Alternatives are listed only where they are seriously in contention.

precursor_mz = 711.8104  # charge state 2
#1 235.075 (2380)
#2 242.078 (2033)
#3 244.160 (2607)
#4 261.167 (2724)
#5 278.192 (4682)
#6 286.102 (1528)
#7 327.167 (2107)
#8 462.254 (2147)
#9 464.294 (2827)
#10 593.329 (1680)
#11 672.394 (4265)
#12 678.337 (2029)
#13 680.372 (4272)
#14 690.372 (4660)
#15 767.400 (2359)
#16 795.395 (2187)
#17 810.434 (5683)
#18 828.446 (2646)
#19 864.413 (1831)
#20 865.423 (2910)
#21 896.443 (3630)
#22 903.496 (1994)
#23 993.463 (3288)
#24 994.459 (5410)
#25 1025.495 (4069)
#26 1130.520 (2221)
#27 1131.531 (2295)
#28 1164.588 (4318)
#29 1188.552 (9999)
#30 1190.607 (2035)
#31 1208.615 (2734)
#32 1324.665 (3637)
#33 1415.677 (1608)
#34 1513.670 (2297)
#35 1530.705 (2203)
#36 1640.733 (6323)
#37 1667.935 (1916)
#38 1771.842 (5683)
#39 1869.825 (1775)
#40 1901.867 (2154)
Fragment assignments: 767.400 is y6; 896.443 is y7 +E; 1025.495 is y8 +E; 1188.552 is y9 +Y; 235.075 is b2 +SM[Oxidation]
Top hit: SM[Oxidation]YEEEINETR[Label:13C(6)]
Confidence: 85%
Other possibilities: none close
Modifications: oxidation on M2 and a heavy SILAC label on R11 | Formula: C51[13C]6H89N15O25S | Monoisotopic mass: 1421.6076 Da | Share of listed intensity explained: 18% | Taxon: Homo sapiens | Observed mass: 1421.606 Da | Residues the ladder does not order: S1-M2, E6-R11

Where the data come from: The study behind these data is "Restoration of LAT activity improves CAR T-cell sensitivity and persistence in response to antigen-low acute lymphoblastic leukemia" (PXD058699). The sample analysed here came from Homo sapiens. enzyme=trypsin. Instrument = Q Exactive HF-X. Fragments with a clear isotope pattern were recalculated as singly charged ions.